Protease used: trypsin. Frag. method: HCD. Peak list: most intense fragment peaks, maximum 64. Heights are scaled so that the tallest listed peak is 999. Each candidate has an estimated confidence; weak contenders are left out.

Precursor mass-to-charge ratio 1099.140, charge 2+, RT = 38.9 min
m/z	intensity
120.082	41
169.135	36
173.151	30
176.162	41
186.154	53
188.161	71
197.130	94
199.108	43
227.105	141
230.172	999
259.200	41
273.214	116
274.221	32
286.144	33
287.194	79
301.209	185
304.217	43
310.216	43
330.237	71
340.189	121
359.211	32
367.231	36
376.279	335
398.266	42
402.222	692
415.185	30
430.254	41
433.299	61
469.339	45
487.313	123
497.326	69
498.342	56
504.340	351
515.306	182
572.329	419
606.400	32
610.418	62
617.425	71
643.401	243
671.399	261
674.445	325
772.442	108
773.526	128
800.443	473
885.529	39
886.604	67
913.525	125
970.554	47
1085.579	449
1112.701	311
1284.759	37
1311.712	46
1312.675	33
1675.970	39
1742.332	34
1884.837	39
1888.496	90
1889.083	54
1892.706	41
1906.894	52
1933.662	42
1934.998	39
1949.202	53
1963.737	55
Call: (+229.16)-GDLGVEIGDPELVGIQK(+229.16)
How sure: almost certain, 99%
Modifications: a TMT 6/10/11-plex tag on the N-terminus and a TMT 6/10/11-plex tag on K17 | Calculated mass: 2196.2407 Da | Order taken from the database: P10-E11, L12-V13
What each peak is: 199.108 -> internal PE-28; 227.105 -> internal PE; 230.172 -> tag ion; 259.200 -> a1; 286.144 -> internal DLG; 287.194 -> b1; 340.189 -> internal PEL; 376.279 -> y1; 402.222 -> b2; 415.185 -> internal EIGD; 487.313 -> a3; 504.340 -> y2; 515.306 -> b3; 572.329 -> b4; 617.425 -> y3; 643.401 -> a5; 671.399 -> b5; 674.445 -> y4; 800.443 -> b6; 885.529 -> a7; 886.604 -> y6; 913.525 -> b7; 970.554 -> b8; 1085.579 -> b9; 1112.701 -> y8; 1284.759 -> y10